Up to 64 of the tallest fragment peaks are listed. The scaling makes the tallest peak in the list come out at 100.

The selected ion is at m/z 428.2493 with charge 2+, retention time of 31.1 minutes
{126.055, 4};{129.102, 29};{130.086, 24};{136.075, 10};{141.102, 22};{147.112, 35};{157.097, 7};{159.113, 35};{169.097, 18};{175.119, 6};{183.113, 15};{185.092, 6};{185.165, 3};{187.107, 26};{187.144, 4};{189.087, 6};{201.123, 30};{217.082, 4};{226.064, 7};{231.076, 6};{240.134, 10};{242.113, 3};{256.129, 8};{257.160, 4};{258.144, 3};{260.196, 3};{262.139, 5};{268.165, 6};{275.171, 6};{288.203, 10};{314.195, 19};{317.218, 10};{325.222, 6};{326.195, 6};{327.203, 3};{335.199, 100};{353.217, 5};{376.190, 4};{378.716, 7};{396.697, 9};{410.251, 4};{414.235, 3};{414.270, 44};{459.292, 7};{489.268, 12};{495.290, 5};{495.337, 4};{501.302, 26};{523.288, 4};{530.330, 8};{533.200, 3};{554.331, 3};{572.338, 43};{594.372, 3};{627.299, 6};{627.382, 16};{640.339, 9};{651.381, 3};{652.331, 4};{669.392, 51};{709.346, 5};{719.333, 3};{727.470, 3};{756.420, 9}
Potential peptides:
#1 VSPASPGLK [99%]
Calculated monoisotopic mass: 854.4862 Da
Bonds covered: 8 of 8
Protein match: Uncharacterized protein (AXG93_1881s1240, A0A176W5B2)
Position in protein: 299-307
Organism: Marchantia polymorpha
Measured neutral mass: 854.484 Da
What each peak is: 147.112 is y1; 260.196 is y2; 317.218 is y3; 414.270 is y4; 501.302 is y5; 572.338 is y6; 669.392 is y7; 335.199 is y7²⁺; 756.420 is y8; 378.716 is y8²⁺; 187.107 is b2; 129.102 is y1-H2O; 130.086 is y1-NH3; 554.331 is y6-H2O; 651.381 is y7-H2O; 326.195 is y7-H2O²⁺; 169.097 is b2-H2O; 159.113 is a2; 157.097 is int. SP-CO; 185.092 is int. SP; 242.113 is int. SPG; 256.129 is int. SPA; 268.165 is int. PGL; 523.288 is int. PASPGL

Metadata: The sample under study is from Marchantia polymorpha. The proteins underwent trypsin digestion. Instrument: Orbitrap Exploris 480; fragmentation: HCD.